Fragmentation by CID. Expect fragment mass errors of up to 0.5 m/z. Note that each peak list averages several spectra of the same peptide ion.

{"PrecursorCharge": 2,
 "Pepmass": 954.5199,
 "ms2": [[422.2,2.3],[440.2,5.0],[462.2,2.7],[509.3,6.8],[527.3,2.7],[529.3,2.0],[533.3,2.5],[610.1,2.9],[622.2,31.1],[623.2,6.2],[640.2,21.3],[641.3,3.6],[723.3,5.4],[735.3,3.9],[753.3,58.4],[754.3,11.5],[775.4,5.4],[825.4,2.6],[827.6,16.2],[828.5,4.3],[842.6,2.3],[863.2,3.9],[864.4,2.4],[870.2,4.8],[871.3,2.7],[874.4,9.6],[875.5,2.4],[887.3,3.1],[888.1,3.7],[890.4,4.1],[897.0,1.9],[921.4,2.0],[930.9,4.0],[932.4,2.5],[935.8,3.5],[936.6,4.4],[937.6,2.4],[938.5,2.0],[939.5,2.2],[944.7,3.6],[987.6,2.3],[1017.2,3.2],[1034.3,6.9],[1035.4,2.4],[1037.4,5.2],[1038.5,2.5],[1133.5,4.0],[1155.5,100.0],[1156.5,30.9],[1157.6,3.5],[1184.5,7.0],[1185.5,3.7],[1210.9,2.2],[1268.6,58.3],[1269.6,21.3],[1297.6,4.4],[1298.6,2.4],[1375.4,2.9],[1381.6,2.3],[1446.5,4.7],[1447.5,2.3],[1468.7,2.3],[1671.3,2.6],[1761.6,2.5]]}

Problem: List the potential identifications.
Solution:
- Q[Gln->pyro-Glu]LSQSLLPAIVELAEDAK - 0.99

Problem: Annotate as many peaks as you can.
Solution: 422.2 = b4-H2O+, 440.2 = b4+, 462.2 = y4+, 509.3 = b5-H2O+, 527.3 = b5+, 533.3 = y5+, 622.2 = b6-H2O+, 640.2 = b6+, 641.3 = b6+ M+1, 735.3 = b7-H2O+, 753.3 = b7+, 754.3 = b7+ M+1, 775.4 = y7+, 842.6 = y16++, 874.4 = y8+, 875.5 = y8+ M+1, 921.4 = b9+, 987.6 = y9+, 1034.3 = b10+, 1035.4 = b10+ M+1, 1133.5 = b11+, 1155.5 = y11+, 1156.5 = y11+ M+1, 1268.6 = y12+, 1269.6 = y12+ M+1, 1381.6 = y13+, 1468.7 = y14+

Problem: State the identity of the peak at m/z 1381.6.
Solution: That peak, m/z 1381.6, is y13+: the last 13 residues (LLPAIVELAEDAK), charge 1+.

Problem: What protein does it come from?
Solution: Serine/threonine-protein phosphatase 2A 65 kDa regulatory subunit A beta isoform (Ppp2r1b, Q4QQT4), residues 411 to 428.

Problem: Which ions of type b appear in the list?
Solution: b4, b5, b6, b7, b9, b10 and b11.